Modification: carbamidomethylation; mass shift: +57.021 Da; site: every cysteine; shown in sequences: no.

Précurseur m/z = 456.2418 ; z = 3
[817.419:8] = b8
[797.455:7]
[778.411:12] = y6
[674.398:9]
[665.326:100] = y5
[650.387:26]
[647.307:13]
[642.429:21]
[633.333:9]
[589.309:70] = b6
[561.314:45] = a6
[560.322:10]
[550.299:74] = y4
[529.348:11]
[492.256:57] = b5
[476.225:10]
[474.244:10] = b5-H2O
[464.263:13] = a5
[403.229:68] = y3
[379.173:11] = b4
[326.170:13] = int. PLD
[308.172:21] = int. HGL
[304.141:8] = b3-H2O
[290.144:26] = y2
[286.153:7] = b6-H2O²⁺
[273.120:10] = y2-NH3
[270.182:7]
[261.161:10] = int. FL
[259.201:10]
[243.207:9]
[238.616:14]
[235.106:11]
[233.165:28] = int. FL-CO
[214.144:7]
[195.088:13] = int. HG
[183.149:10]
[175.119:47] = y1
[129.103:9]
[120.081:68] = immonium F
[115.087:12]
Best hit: SPHGLPLDFLDR
Conf.: near certain
Modifications: none; Theoretical neutral mass: 1365.7041 Da; Explained intensity: 78%; Bonds covered: 8 of 11; From protein: RuvB-like helicase (SMACR_04189, A0A8S8ZG98); Position in protein: 340-351; Measured neutral mass: 1365.704 Da; Order not shown by the fragments: S1-G4

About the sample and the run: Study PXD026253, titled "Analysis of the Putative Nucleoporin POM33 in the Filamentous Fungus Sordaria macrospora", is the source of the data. Species: Sordaria macrospora. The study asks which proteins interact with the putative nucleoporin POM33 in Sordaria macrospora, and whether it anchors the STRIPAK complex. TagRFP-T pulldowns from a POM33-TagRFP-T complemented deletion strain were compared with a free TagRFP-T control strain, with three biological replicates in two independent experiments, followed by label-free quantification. Experimental condition: material: mycelium; medium: biomalt maize medium (BMM), liquid; time: 3 days growth; extract: anti-TagRFP-T pulldown, in-gel tryptic digest. Enzymatic digestion was performed using trypsin. MS instrument: Q Exactive HF. Charge deconvolution was applied to those fragments whose charge was readable.